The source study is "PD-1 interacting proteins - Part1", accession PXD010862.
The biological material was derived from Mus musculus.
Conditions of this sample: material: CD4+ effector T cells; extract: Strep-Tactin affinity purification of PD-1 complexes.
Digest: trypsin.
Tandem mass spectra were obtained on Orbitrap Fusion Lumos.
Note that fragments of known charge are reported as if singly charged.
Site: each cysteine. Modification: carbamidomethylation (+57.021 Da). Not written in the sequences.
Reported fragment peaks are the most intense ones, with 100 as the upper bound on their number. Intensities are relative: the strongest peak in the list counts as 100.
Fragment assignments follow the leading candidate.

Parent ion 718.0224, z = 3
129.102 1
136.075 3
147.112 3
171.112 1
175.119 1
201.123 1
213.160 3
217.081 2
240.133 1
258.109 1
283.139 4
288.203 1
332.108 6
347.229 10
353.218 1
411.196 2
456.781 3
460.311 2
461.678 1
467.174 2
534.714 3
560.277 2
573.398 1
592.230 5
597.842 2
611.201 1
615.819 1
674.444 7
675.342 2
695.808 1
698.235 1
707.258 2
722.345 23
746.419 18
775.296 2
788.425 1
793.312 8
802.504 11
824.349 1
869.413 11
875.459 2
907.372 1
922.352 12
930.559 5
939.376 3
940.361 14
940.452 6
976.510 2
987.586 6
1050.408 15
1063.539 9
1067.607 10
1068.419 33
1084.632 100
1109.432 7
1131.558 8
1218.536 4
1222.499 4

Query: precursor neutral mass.
First m/z − 1.00728, then × 3: 2151.045 Da.

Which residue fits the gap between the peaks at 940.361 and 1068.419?
The separation is 128.058, consistent with glutamine (Q) at residue mass 128.059.

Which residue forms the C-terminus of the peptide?
K, that is, lysine.

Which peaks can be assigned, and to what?
y1 147.112; y3 347.229; y4 460.311; y5 573.398; y6 674.444; y7 802.504; y8 930.559; y9 987.586; y10 1084.632; b6 611.201; b7 698.235; b9 940.361; b10 1068.419; b10++ 534.714; b12 1222.499; y1-H2O 129.102; y8-H2O++ 456.781; y10-NH3 1067.607; y11-H2O++ 597.842; b8-H2O 793.312; b9-H2O 922.352; b9-H2O++ 461.678; b10-H2O 1050.408; a2 217.081; a3 332.108; internal-SL 201.123; internal-EQ 258.109; internal-QPG 283.139; internal-QPGQ 411.196

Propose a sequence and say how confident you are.
EDDGGHSLEQPGQQTLISLK (prob. 0.99)

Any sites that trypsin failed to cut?
Missed sites: 0.

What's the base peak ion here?
At m/z 1084.632: y10, corresponding to the last 10 residues (PGQQTLISLK), charge 1+.

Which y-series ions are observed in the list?
y1, y3, y4, y5, y6, y7, y8, y9 and y10.

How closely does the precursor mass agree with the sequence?
We calculate m/z 718.0221, so the error is +0.5 ppm.